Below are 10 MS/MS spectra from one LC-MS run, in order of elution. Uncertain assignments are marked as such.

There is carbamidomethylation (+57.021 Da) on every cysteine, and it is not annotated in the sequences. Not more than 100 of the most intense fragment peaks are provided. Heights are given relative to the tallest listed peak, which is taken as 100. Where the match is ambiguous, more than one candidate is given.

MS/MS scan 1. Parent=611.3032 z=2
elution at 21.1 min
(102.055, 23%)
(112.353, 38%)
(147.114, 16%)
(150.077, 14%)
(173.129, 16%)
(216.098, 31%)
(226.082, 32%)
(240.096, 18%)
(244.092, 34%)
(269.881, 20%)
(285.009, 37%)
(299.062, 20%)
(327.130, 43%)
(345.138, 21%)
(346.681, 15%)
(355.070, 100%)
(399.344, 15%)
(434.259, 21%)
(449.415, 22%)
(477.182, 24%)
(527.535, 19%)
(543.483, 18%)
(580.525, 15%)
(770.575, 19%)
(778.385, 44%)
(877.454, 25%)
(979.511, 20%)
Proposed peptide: NETVQSESSLK
Confidence: fairly high
Theoretical neutral mass: 1220.5885 Da; Protein match: Endonuclease/exonuclease/phosphatase familyprotein (TPE_0469, S5ZSB1); Location: 50-60; Neutral mass: 1220.592 Da; Residues whose order the peaks leave open: N1-E2, Q5-E7, S8-L10
Interpreted peaks:
147.114  y1
434.259  y4
778.385  y7
877.454  y8
244.092  b2
345.138  b3
226.082  b2-H2O
327.130  b3-H2O
216.098  a2
102.055  imm(E)

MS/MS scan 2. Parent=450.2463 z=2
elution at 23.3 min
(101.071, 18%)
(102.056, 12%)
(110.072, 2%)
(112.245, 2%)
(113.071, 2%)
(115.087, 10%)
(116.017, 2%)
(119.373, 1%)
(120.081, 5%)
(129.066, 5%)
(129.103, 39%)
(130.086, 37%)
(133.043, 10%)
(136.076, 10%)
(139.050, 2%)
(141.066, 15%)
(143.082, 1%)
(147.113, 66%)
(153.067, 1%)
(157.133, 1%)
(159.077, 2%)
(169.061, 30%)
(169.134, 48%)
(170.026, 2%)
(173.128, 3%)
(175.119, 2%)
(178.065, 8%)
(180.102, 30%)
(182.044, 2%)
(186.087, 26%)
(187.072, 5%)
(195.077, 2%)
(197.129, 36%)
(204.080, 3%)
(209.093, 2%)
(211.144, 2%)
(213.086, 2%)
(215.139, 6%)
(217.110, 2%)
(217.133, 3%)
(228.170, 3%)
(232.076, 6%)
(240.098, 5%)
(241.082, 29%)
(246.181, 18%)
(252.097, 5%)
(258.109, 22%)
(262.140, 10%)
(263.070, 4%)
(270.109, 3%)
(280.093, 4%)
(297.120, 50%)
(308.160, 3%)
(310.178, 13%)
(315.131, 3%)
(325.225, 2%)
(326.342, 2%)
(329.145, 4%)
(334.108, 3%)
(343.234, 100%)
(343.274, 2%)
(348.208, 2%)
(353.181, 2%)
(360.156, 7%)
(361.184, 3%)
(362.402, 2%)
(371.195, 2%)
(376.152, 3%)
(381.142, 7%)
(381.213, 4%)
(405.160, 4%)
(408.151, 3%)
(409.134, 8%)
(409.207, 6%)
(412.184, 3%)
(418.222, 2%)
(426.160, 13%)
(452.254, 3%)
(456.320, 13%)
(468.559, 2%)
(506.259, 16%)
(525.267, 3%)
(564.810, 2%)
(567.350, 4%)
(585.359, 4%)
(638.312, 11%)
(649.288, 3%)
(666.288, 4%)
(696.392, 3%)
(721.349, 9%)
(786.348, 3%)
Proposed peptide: EGQEIPVK
Confidence: fairly high
Theoretical neutral mass: 898.4760 Da; Protein match: Polyribonucleotide nucleotidyltransferase (pnp, S6A3D1); Location: 668-675; Neutral mass: 898.478 Da; Residues whose order the peaks leave open: E1-G2
Interpreted peaks:
147.113  y1
246.181  y2
343.234  y3
456.320  y4
585.359  y5
187.072  b2
315.131  b3
129.103  y1-H2O
130.086  y1-NH3
228.170  y2-H2O
325.225  y3-H2O
567.350  y5-H2O
696.392  y6-NH3
348.208  y6-H2O^2+
169.061  b2-H2O
297.120  b3-H2O
426.160  b4-H2O
102.056  a1
159.077  a2
169.134  int PV-CO
186.087  int GQ
197.129  int PV
211.144  int IP
240.098  int QE-H2O
258.109  int QE
353.181  int QEI-H2O
371.195  int QEI
101.071  imm(Q)
Further peaks fit a co-eluting peptide: LM[Oxidation]DAAAYK (2+), giving y2 310.178, b3 376.152, y3 381.213, y4 452.254, y6 638.312

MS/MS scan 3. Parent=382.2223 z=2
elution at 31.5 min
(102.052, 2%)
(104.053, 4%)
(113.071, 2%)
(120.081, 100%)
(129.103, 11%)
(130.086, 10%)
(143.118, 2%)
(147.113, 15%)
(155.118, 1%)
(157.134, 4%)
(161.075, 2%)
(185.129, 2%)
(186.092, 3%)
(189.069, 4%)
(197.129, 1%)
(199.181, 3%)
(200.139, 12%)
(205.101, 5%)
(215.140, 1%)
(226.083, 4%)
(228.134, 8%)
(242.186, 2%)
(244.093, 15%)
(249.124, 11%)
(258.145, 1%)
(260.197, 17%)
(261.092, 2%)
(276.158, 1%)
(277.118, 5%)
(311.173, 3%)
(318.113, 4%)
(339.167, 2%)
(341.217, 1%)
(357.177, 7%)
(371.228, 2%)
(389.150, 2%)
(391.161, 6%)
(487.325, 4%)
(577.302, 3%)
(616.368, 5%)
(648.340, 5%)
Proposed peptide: FGEGIIK
Confidence: medium
Neutral mass: 762.430 Da
Interpreted peaks:
147.113  y1
260.197  y2
616.368  y6
391.161  b4
129.103  y1-H2O
130.086  y1-NH3
242.186  y2-H2O
226.083  int GEG-H2O
244.093  int GEG
357.177  int GEGI
120.081  imm(F)

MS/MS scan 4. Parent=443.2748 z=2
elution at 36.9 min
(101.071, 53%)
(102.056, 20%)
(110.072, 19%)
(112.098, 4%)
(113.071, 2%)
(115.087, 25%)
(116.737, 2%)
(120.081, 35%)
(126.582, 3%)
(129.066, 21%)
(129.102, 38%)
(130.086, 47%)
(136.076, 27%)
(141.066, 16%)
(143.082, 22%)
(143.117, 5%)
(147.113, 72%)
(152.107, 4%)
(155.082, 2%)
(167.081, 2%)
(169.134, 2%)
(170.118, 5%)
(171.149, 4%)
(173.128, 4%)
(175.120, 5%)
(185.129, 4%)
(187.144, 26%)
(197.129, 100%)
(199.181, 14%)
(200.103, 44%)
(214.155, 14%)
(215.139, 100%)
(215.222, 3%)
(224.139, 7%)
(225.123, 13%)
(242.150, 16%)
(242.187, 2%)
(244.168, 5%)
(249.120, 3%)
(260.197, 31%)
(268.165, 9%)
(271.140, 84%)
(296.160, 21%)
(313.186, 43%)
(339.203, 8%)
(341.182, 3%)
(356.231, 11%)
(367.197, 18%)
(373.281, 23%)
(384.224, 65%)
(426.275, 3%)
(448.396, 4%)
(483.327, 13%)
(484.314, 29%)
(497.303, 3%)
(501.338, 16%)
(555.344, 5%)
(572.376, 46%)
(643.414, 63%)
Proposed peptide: AQLAELLK
Confidence: medium
Other contenders: ELVNGIIK [very low]
The fragments do not clearly separate these candidates.
Neutral mass: 884.535 Da
Interpreted peaks (top candidate):
147.113  y1
260.197  y2
373.281  y3
200.103  b2
313.186  b3
384.224  b4
129.102  y1-H2O
130.086  y1-NH3
242.187  y2-H2O
484.314  y4-H2O
296.160  b3-NH3
367.197  b4-NH3
356.231  a4
101.071  imm(Q)
102.056  imm(E)

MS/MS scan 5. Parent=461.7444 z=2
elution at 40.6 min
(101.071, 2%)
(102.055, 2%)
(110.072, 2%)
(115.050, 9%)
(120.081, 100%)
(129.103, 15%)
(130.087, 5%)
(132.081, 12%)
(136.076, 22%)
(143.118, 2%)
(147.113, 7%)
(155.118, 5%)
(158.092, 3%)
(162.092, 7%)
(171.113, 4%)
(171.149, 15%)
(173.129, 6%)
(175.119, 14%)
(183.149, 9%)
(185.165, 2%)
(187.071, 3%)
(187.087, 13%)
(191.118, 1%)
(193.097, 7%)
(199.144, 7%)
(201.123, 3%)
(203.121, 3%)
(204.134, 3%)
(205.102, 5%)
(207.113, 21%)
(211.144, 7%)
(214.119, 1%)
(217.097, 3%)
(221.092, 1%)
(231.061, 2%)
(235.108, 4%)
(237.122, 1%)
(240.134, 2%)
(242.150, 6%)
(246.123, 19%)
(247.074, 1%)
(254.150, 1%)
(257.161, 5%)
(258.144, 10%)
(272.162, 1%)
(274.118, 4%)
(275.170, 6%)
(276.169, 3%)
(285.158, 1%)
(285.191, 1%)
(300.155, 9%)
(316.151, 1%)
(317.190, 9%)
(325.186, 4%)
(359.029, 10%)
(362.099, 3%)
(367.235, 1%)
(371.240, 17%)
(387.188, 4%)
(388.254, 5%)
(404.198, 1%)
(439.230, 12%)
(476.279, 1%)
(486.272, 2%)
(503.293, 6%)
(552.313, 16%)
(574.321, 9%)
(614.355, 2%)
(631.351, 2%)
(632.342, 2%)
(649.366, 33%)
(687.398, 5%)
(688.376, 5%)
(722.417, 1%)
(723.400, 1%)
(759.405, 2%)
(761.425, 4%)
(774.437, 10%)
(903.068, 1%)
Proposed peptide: SWPLYTR
Confidence: fairly high
Theoretical neutral mass: 921.4709 Da; Protein match: Putative RND superfamilyresistance-nodulation-cell division antibiotic:proton (H+) (TPE_2751, S6A2A8); Location: 159-165; Neutral mass: 921.474 Da; Residues whose order the peaks leave open: S1-W2
Interpreted peaks:
175.119  y1
276.169  y2
439.230  y3
552.313  y4
649.366  y5
325.186  y5^2+
274.118  b2
158.092  y1-NH3
631.351  y5-H2O
632.342  y5-NH3
246.123  a2
136.076  imm(Y)
Further peaks fit a co-eluting peptide: FSLGELQK (2+), giving y1 147.113, b2 235.108, y2 275.170, y3 388.254, y5 574.321, y6 687.398, y7 774.437

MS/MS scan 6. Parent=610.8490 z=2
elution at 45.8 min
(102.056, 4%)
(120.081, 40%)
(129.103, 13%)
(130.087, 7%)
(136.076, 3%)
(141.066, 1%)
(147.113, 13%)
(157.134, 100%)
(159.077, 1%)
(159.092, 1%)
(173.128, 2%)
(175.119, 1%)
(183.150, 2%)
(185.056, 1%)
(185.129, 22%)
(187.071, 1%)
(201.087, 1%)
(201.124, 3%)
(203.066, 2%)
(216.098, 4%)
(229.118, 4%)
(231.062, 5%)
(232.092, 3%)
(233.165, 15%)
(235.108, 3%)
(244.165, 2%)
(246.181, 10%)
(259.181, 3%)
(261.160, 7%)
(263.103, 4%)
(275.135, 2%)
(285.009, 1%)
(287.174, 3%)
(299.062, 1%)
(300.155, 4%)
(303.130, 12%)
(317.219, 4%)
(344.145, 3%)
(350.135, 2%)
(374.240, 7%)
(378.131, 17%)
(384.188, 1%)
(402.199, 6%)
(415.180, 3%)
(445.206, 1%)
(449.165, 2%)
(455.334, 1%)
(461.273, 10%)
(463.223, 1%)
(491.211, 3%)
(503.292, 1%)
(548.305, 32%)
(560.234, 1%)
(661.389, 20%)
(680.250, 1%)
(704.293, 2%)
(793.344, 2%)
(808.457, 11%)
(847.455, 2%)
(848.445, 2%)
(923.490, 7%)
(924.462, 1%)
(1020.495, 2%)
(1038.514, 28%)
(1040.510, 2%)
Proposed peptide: LFIADNTSVIK
Confidence: low
Neutral mass: 1219.683 Da
Interpreted peaks:
147.113  y1
661.389  y6
847.455  y8
261.160  b2
374.240  b3
129.103  y1-H2O
130.087  y1-NH3
233.165  a2
303.130  int NTS
402.199  int NTSV
120.081  imm(F)
Further peaks fit a co-eluting peptide: AIDDFISSGAVK (2+), giving b2 185.129, y2 246.181, b3 300.155, y3 317.219, b4 415.180, y5 461.273, y6 548.305, y8 808.457, y9 923.490, y10 1038.514

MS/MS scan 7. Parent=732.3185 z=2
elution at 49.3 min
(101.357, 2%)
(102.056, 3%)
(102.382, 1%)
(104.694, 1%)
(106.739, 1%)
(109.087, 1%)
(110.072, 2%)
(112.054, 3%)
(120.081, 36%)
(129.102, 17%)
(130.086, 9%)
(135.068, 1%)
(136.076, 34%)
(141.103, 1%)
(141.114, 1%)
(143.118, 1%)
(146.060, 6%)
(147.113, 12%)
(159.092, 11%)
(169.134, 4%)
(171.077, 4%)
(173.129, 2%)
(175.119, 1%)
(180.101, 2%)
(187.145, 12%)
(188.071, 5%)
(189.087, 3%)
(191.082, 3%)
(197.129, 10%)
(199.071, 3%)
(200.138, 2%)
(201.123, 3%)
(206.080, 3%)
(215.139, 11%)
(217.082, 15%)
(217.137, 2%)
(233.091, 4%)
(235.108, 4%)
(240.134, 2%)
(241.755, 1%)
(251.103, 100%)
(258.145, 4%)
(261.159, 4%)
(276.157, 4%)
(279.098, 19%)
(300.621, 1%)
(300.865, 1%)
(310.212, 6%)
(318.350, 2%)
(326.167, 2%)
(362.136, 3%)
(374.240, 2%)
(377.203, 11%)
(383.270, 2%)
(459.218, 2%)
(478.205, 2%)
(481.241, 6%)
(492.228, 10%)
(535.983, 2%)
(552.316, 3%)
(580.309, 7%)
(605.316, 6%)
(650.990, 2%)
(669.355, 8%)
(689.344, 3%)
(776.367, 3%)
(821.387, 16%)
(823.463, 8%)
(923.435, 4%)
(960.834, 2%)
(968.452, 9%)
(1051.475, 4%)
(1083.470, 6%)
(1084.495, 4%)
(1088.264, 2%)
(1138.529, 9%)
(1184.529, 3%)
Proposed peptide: not identified
Neutral mass: 1462.622 Da
Part of the spectrum fits: DYTDFSELDTEK (2+), giving y1 147.113, y2 276.157, b2 279.098, y3 377.203, y4 492.228, y5 605.316, y7 821.387, y8 968.452, y10 1184.529

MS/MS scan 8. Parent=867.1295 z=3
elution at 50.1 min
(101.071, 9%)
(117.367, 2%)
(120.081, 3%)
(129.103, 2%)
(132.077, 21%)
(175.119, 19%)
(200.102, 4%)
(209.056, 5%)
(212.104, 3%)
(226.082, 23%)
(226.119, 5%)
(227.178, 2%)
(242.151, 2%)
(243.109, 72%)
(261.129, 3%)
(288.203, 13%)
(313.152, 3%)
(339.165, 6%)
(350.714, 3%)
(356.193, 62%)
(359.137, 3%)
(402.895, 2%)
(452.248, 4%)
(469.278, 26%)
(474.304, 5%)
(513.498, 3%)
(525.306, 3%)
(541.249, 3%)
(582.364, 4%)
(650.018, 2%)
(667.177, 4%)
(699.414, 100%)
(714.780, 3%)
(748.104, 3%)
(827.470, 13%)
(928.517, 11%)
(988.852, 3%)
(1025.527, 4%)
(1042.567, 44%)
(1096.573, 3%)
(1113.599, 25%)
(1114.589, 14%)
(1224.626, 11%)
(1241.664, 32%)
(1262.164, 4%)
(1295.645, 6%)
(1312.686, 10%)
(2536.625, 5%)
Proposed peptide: no reliable match
Neutral mass: 2598.367 Da
Part of the spectrum fits: NQILIQSGTAM[Oxidation]LAQANTQPQSVIR (3+), giving y1 175.119, b2 243.109, y2 288.203, b3 356.193, b4 469.278, y4 474.304, b5 582.364, y6 699.414, y7 827.470, y8 928.517, y9 1042.567, y10 1113.599, y11 1241.664

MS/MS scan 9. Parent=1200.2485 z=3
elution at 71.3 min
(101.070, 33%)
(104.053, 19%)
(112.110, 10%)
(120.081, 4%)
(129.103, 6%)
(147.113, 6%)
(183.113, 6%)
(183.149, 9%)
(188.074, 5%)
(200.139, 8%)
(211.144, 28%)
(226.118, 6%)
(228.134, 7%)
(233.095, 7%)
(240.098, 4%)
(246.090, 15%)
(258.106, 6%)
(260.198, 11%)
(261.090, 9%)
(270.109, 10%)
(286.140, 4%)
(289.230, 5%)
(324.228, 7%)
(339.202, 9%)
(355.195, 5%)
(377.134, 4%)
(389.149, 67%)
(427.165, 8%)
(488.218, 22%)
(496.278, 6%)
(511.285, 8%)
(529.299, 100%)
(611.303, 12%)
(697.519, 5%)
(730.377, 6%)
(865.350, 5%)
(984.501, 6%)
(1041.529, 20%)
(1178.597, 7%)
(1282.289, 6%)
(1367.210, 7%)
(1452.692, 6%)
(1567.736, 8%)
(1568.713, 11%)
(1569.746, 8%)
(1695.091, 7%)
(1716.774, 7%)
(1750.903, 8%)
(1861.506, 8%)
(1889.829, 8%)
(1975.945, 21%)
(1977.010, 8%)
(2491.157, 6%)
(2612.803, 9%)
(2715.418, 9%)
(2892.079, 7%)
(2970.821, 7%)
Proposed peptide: no peptide assigned
Neutral mass: 3597.724 Da

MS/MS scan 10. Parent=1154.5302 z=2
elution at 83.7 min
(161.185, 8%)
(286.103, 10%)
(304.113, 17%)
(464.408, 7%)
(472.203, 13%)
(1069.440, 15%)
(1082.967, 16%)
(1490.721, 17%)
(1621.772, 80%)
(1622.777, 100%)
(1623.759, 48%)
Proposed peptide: no peptide assigned
Neutral mass: 2307.046 Da

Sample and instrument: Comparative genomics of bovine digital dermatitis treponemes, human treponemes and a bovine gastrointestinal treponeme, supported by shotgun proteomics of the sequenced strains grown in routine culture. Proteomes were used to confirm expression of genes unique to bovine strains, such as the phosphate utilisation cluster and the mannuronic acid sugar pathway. Recorded for this sample: organism: Treponema pedis; material: cell pellet. enzyme=trypsin. The instrument in this experiment was Q Exactive.